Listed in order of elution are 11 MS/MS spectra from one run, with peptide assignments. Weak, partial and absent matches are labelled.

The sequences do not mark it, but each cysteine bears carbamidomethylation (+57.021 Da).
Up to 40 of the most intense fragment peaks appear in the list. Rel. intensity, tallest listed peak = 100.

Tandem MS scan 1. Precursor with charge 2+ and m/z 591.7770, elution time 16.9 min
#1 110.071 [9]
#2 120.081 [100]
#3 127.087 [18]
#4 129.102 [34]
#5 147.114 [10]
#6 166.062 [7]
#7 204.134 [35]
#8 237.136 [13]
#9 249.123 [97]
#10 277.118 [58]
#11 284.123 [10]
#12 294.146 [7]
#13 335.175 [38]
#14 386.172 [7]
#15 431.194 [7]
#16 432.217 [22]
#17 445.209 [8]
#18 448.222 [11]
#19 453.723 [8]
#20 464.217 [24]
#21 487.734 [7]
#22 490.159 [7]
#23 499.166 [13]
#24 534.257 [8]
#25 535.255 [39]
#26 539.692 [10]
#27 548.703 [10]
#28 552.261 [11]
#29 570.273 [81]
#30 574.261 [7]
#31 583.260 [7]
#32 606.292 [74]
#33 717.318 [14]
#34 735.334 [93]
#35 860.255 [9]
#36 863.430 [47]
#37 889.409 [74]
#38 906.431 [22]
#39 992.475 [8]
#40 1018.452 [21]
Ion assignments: imm. F 120.081, y1-H2O 129.102, y1 147.114, y2 204.134, a2 249.123, b2 277.118, y3 335.175, b3-NH3 431.194, y8-NH3^2 445.209, b3 448.222, y8^2 453.723, y4 464.217, y5 535.255, prec-NH3^2 583.260, y6 606.292, y7-H2O 717.318, y7 735.334, y8-NH3 889.409, y8 906.431, y9-NH3 1018.452
Interpretation: FEK[Carbamyl]EAAEMGK
Est. probability: 0.90
Mass error: +0.7 ppm | Share of listed intensity explained: 71%

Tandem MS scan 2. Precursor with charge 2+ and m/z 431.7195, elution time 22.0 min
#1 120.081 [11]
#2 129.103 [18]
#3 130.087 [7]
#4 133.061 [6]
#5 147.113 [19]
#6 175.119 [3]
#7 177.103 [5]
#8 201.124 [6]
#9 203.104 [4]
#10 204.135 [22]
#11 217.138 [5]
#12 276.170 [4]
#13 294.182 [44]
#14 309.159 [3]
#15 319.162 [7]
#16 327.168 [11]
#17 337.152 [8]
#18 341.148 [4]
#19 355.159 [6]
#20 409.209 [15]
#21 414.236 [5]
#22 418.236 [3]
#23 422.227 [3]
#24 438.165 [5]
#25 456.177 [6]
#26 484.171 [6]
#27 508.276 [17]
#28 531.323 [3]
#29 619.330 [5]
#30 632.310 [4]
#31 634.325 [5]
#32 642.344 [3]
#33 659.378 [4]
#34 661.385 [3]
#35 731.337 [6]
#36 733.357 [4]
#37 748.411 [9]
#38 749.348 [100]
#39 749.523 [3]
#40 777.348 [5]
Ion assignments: imm. F 120.081, y1-H2O 129.103, y1-NH3 130.087, y1 147.113, a2 201.124, y2-H2O 276.170, y2 294.182, a4 327.168, b4-H2O 337.152, int(DGS[Dehydrated]V) 341.148, b4 355.159, y3 409.209, y4 508.276, y6 634.325, y7-H2O 731.337, y7 749.348
Interpretation: LDGS[Dehydrated]VDFK
Est. probability: 0.60
Alternative assignments: LD[Dehydrated]GSVDFK (0.30)
The fragments leave the site open.
Source protein: Fibrinogen gamma chain (FGG, P02679) | Location: 224-231

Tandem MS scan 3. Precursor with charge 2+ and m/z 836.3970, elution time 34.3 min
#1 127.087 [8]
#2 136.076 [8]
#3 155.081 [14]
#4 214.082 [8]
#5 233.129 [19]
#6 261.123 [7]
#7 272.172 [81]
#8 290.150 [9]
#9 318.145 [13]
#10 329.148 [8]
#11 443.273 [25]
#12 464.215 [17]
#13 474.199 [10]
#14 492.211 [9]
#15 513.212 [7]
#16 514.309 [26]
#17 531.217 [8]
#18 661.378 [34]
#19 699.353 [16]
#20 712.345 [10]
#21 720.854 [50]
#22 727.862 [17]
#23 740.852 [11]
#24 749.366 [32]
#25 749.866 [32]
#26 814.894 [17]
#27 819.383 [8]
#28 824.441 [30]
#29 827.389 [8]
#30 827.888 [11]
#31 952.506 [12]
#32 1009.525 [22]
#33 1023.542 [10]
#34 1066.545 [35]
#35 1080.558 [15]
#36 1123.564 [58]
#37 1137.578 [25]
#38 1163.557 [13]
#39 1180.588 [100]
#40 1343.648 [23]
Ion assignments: int(GP-CO) 127.087, imm. Y 136.076, int(GP) 155.081, b3-H2O 214.082, int(PY-CO) 233.129, int(PY) 261.123, y2 272.172, int(GPY) 318.145, b4 329.148, y3 443.273, a5 464.215, b5-H2O 474.199, b5 492.211, y4 514.309, b6-H2O 531.217, y5 661.378, y13-NH3^2 712.345, y13^2 720.854, y14-NH3^2 740.852, y14^2 749.366, y14^2+i 749.866, y6 824.441, prec-H2O^2 827.389, prec-NH3^2 827.888, y7 952.506, y8 1009.525, y9 1066.545, y10 1123.564, y11-NH3 1163.557, y11 1180.588, y12 1343.648
Interpretation: SSGPYGGGGQYFAK[Carbamyl]PR
Est. probability: 0.90
Mass error: -0.4 ppm | Share of listed intensity explained: 86% | Source protein: Heterogeneous nuclear ribonucleoprotein A1 (HNRNPA1, P09651) | Location: 337-352

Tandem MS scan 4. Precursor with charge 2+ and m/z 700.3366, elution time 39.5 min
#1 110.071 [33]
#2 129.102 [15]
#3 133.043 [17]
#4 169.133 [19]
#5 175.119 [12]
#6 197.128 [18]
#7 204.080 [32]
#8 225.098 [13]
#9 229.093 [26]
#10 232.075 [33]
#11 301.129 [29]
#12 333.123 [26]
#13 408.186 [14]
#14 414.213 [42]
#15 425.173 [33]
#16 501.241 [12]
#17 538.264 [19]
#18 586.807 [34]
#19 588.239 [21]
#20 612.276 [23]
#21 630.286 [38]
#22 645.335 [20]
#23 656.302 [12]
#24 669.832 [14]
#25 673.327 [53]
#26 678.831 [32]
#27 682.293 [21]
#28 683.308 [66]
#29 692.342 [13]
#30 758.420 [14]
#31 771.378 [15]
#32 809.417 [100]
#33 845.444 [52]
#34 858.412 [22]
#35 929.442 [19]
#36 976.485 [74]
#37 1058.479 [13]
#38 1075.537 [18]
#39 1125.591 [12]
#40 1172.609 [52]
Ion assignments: no assignments
Interpretation: none found

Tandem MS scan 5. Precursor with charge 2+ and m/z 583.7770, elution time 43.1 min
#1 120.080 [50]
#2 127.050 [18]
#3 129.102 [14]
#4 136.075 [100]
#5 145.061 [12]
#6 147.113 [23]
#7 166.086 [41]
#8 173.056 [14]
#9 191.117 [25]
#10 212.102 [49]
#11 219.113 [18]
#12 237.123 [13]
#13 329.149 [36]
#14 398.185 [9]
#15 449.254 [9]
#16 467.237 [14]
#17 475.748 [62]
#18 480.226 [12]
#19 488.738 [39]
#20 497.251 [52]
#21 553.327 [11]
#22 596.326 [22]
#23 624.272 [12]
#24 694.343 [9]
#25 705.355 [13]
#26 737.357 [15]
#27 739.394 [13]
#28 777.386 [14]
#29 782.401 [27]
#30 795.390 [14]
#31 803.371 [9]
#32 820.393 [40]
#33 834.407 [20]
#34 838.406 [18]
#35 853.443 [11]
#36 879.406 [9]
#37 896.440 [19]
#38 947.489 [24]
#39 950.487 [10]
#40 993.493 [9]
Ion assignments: imm. F 120.080, imm. Y 136.075, y1 166.086, y2 329.149, b5 624.272, b6 737.357, b7-H2O 820.393, b7 838.406
Interpretation: AK[Carbamyl]HDELTYF
Est. probability: 0.85
Mass error: -0.8 ppm | Share of listed intensity explained: 34% | Source protein: Cystatin-B (CSTB, P04080) | Location: 90-98

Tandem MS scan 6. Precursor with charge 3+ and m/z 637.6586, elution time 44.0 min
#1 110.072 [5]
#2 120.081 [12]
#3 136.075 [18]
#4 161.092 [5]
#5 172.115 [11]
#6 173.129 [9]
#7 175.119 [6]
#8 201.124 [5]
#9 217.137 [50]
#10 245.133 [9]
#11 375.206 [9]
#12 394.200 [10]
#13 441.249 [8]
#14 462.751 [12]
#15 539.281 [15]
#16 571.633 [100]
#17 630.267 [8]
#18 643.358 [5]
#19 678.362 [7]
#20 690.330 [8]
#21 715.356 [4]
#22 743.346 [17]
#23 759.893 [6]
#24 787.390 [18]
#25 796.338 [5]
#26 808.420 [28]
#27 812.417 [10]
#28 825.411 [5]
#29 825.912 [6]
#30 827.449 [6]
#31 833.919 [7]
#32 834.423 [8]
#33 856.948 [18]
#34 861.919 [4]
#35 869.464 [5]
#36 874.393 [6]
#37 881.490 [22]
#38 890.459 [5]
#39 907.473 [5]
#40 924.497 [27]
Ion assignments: imm. H 110.072, imm. Y 136.075, a2 217.137, b2 245.133, y3 375.206, y8^2 462.751, y5 643.358, b13-H2O^2 759.893, b14-H2O^2 808.420, y14-NH3^2 825.411, y14-NH3^2+i 825.912, y7 827.449, y14^2 833.919, y14^2+i 834.423, b7 874.393, y15^2 890.459, y8-NH3 907.473, y8 924.497
Interpretation: MLNTNYHLPPSPK[Carbamyl]PMK
Est. probability: 0.40

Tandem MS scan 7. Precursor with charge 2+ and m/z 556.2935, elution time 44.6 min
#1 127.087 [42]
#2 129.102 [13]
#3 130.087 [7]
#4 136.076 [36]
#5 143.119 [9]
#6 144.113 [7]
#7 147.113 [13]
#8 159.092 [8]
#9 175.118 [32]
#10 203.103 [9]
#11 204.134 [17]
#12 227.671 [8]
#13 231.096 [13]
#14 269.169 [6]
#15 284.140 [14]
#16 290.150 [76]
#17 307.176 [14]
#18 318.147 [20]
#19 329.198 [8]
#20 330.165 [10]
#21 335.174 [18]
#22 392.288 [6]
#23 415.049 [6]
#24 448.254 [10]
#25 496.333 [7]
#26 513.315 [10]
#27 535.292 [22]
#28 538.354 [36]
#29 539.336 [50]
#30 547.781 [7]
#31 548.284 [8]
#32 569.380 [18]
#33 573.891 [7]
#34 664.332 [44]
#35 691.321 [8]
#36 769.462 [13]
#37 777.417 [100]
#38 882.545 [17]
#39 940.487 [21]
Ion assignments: y1-H2O 129.102, y1-NH3 130.087, imm. Y 136.076, a1 144.113, y1 147.113, y2 204.134, a2 307.176, b2-NH3 318.147, int(LES) 330.165, b2 335.174, b3 448.254, y5 535.292, prec-NH3^2 547.781, prec-NH3^2+i 548.284, b5 664.332, b6 777.417, y8 940.487
Interpretation: K[Carbamyl]YLESLMGK
Est. probability: 0.85
Mass error: -1.7 ppm | Share of listed intensity explained: 48% | Source protein: VIP peptides (VIP, P01282) | Location: 101-109

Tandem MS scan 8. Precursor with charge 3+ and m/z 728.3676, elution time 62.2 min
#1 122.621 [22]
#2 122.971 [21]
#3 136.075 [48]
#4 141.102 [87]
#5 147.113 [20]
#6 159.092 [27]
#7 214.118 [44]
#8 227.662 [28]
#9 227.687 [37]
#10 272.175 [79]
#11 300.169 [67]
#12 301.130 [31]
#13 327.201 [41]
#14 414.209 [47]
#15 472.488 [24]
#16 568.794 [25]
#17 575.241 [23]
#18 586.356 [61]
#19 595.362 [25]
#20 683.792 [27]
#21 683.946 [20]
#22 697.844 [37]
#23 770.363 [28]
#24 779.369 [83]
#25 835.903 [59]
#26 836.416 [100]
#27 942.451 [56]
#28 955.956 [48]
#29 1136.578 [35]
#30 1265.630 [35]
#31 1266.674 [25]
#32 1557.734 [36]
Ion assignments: imm. Y 136.075, y1 147.113, imm. W 159.092, int(NV) 214.118, a2 272.175, b2 300.169, int(WN) 301.130, int(NVI) 327.201, b3 414.209, y9^2 568.794, y5 586.356, y11^2 697.844, y12-H2O^2 770.363, y12^2 779.369, y13^2 835.903, y15^2 942.451, y9 1136.578, y10 1265.630, y12 1557.734
Interpretation: IWNVIYEEN[Deamidated]CFKPQTIK
Est. probability: 0.95
Mass error: +1.9 ppm | Share of listed intensity explained: 64% | Source protein: ERO1-like protein alpha (ERO1A, Q96HE7) | Location: 199-215

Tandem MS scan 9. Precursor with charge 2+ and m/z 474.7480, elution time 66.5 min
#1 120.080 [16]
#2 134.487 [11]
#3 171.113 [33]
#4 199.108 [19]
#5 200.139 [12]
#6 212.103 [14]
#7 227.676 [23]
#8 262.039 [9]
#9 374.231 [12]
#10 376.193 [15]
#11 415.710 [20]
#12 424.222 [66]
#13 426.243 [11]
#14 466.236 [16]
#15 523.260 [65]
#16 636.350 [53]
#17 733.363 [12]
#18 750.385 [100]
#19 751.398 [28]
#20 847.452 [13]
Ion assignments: imm. F 120.080, a2 171.113, b2 199.108, int(PN) 212.103, y3 376.193, y7-NH3^2 415.710, y7^2 424.222, b4 426.243, prec-NH3^2 466.236, y4 523.260, y5 636.350, y6-NH3 733.363, y6 750.385, y7 847.452
Interpretation: TPNIFNSR
Est. probability: 0.99
Mass error: -1.1 ppm | Share of listed intensity explained: 83% | Source protein: Threonine--tRNA ligase 1, cytoplasmic (TARS1, P26639) | Location: 374-381 | Termini: one end was not made by the enzyme

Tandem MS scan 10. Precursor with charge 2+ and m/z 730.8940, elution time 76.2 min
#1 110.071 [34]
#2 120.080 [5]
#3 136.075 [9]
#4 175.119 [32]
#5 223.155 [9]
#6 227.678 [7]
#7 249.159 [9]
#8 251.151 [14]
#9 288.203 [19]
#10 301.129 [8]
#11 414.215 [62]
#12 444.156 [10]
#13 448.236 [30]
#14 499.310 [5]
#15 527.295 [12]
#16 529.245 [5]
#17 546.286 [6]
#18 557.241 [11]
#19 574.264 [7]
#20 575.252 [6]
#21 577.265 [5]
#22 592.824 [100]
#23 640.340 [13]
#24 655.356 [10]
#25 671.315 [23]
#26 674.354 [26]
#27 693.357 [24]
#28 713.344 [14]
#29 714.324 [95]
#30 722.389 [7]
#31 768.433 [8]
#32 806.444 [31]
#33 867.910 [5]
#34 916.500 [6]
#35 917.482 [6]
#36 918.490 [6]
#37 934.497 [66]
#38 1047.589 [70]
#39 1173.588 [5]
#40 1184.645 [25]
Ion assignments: imm. H 110.071, imm. F 120.080, imm. Y 136.075, y1 175.119, int(HL-CO) 223.155, a2 249.159, int(HL) 251.151, y2 288.203, int(YH) 301.129, b3 414.215, b4 527.295, y4 546.286, y9^2 592.824, b5 655.356, y10^2 674.354, y5 693.357, prec-NH3^2 722.389, b6 768.433, y6 806.444, y7-H2O 916.500, y7-NH3 917.482, y7-NH3+i 918.490, y7 934.497, y8 1047.589, b9 1173.588, y9 1184.645
Interpretation: IYHLQLFEELR
Est. probability: 0.99
Mass error: -6.1 ppm | Share of listed intensity explained: 72% | Source protein: Pyruvate kinase PKM (PKM, P14618) | Location: 389-399 | Termini: one end was not made by the enzyme

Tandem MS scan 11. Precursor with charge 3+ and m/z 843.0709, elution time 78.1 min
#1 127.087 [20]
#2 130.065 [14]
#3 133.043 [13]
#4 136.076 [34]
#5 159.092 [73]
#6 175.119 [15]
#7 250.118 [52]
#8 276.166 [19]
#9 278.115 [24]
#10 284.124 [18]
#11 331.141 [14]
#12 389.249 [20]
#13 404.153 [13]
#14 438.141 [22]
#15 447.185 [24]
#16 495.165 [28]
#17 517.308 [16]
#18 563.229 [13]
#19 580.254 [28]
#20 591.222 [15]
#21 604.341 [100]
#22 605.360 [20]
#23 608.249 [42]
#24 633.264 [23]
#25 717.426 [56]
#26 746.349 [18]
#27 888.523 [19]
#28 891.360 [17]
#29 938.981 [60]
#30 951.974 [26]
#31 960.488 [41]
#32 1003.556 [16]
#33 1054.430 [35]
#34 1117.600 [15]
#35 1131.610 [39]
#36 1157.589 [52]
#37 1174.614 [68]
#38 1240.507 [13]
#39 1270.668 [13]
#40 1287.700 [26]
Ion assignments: imm. C(cam) 133.043, imm. Y 136.076, imm. W 159.092, y1 175.119, a2 250.118, y2 276.166, b2 278.115, int(PGE) 284.124, int(CGL) 331.141, y3 389.249, b3 438.141, int(PGEY) 447.185, b4 495.165, y4 517.308, a5 580.254, b5-NH3 591.222, y5 604.341, b5 608.249, int(PGEYW) 633.264, y6 717.426, int(PGEYWL) 746.349, y7 888.523, b8 891.360, y16-NH3^2 951.974, y16^2 960.488, y8 1003.556, b9 1054.430, y9 1117.600, y10-NH3 1157.589, y10 1174.614, b10 1240.507, y11-NH3 1270.668, y11 1287.700
Interpretation: NYCGLPGEYWLGNDK[Carbamyl]ISQLTR
Est. probability: 0.90
Mass error: -2.1 ppm | Share of listed intensity explained: 85% | Source protein: Fibrinogen beta chain (FGB, P02675) | Location: 314-334

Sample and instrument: This sample is of Homo sapiens origin. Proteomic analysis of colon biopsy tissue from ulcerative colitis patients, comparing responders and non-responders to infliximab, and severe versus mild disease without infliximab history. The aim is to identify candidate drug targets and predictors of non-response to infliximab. The digest was prepared with trypsin. Instrument used: Orbitrap Exploris 480. Fragmentation used: HCD.